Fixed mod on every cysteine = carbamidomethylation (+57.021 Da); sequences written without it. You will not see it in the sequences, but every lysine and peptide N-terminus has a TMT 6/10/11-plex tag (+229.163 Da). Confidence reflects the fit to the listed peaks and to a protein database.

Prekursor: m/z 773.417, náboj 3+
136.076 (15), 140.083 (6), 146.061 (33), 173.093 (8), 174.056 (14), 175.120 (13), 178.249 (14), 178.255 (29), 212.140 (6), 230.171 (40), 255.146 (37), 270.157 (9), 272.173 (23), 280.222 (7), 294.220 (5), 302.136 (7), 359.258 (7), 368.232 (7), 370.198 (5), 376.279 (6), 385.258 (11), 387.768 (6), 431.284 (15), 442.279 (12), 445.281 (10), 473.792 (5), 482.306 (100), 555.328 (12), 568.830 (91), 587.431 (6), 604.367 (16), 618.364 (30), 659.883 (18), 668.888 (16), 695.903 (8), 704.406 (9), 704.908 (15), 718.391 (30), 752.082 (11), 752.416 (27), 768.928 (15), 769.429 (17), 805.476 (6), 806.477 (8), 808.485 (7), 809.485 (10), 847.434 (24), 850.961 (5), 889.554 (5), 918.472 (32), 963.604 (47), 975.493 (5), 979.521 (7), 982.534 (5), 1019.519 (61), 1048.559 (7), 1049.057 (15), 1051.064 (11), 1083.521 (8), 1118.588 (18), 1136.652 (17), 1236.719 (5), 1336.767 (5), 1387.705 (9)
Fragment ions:
568.830,b7²⁺
1019.519,y9-CH4SO
230.171,whole tag
255.146,y2-NH3
918.472,y8-CH4SO
718.391,y6-CH4SO
618.364,b8²⁺
752.416,precursor-CH4SO³⁺+i
847.434,y7-CH4SO
272.173,y2
1118.588,y10-CH4SO
659.883,b9-H2O²⁺
1136.652,b7
769.429,b11²⁺+i
668.888,b9²⁺
704.908,b10²⁺+i
136.076,Y immonium
768.928,b11²⁺
175.120,y1
555.328,y5-CH4SO
385.258,y3
752.082,precursor-CH4SO³⁺
445.281,b5²⁺
704.406,b10²⁺
1083.521,y9
302.136,int TAE
368.232,y3-NH3
587.431,b1
294.220,b1²⁺
889.554,b5
473.792,b6²⁺
1336.767,b9
Best candidate: KGTGSGW(kyn)VTAEYSM(ox)LPR (confidence 90%)
Molecular formula: C96[13C]8H166N24[15N]2O31S
Matched intensity: 59%
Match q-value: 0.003
Protein's organism: Desulfitobacterium hafniense
Precursor neutral mass: 2317.229 Da
Order not shown by the fragments: G2-S5, Y12-M14

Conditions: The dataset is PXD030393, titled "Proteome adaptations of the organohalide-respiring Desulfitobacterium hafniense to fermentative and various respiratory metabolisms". This one is from Desulfitobacterium hafniense DCB-2. Sample details: strain: DCB-2; material: cells; extract: OFF-Gel peptide fraction; fraction: 11. Digestion protease: trypsin. Fragmentation by HCD; spectra measured on Orbitrap Fusion Lumos.